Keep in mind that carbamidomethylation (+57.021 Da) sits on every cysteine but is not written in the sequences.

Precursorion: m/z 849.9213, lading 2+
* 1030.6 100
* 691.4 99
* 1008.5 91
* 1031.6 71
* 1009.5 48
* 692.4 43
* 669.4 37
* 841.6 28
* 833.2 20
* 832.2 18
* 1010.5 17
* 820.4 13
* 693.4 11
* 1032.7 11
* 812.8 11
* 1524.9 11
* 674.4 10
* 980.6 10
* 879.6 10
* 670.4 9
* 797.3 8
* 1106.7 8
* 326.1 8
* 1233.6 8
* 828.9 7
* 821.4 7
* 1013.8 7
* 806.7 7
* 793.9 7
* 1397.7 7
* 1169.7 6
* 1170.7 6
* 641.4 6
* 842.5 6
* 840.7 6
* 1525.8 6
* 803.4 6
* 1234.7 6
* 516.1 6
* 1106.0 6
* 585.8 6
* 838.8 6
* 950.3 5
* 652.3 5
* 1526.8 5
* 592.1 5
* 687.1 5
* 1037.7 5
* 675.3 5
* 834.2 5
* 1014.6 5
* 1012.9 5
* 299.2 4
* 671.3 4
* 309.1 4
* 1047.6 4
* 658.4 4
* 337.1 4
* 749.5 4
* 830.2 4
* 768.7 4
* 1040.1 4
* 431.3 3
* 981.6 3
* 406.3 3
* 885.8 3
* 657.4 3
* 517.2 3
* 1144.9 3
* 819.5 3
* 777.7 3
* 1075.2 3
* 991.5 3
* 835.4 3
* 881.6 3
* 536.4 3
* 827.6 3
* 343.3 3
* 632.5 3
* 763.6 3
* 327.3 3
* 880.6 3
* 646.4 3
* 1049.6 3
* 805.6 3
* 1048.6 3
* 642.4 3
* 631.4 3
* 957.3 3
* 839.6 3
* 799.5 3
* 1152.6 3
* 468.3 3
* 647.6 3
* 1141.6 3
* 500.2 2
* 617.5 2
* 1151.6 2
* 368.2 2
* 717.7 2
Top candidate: YYWRPIEPQYQR
Estimated confidence: very strong
Mods: none | Chemical formula: C81H111N21O20 | Monoisotopic mass: 1697.8314 Da | Mass error: -2.0 ppm | Backbone bonds with an ion: 5 of 11 | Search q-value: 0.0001 | Neutral mass: 1697.828 Da | Order not fixed by the main ion series: Y1-R4, P5-I6, P8-Q9, Y10-Q11
What each peak is: 691.4: y5+; 820.4: y6+; 1030.6: y8+; 669.4: b4+; 879.6: b6+; 1008.5: b7+; 1233.6: b9+; 1524.9: b11+; 674.4: y5-NH3+; 803.4: y6-NH3+; 1169.7: y9-NH3+; 309.1: b2-H2O+; 652.3: b4-NH3+; 991.5: b7-NH3+; 299.2: a2+; 641.4: a4+; 670.4: b4+ M+1; 675.3: y5-NH3+ M+1; 692.4: y5+ M+1; 821.4: y6+ M+1; 880.6: b6+ M+1; 1009.5: b7+ M+1; 1031.6: y8+ M+1; 1234.7: b9+ M+1; 1525.8: b11+ M+1

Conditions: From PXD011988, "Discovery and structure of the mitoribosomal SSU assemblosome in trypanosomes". Taxon: Trypanosoma brucei brucei TREU927. The sample: strain: TREU927; material: affinity-purified mitoribosomal small subunit assembly intermediate. Digestion enzyme: trypsin. MS instrument: LTQ Orbitrap Elite. The fragment scans are low resolution (about ±0.5 m/z).